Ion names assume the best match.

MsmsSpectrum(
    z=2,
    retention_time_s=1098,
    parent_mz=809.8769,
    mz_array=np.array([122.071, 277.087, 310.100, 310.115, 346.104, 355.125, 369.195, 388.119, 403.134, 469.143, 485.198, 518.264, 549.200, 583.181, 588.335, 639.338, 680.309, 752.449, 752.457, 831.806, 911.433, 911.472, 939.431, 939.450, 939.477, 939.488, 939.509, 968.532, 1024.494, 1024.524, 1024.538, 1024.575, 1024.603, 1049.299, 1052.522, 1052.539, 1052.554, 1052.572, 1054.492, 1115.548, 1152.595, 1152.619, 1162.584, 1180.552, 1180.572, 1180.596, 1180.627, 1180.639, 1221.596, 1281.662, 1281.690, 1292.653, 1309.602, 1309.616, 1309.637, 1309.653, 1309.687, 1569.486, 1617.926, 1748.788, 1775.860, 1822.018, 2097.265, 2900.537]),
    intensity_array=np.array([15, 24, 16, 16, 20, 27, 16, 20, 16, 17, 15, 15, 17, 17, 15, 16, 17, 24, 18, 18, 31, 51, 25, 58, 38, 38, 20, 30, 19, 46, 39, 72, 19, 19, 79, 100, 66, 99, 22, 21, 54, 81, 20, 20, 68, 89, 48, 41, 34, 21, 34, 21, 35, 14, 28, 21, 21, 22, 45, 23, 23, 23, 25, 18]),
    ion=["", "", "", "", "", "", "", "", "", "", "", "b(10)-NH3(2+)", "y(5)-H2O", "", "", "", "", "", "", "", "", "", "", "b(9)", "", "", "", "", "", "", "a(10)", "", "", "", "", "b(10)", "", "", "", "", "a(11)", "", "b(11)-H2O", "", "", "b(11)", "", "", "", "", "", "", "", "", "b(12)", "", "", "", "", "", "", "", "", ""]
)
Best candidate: [-17.0265]-QTESPSRGLIQEM[+15.9949]SG (prob. 0.90)
Mass error: +5.4 ppm; Intensity explained: 20%; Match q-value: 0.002; From protein: Semaphorin-4D (SEMA4D, Q92854); Protein's organism: Homo sapiens; Measured neutral mass: 1617.739 Da

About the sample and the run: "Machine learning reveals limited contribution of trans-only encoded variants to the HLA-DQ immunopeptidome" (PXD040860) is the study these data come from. Source species: Homo sapiens. Experimental condition: run type: fraction series; strain: IHW09043; material: HLA-homozygous B lymphoblastoid cells; medium: RPMI with 15% fetal bovine serum and sodium pyruvate; extract: HLA-DQ-bound peptides (SPVL3 antibody affinity eluate); fraction: RP-HPLC fraction 22. These are peptides measured without any protease digest. Instrument: TripleTOF 5600.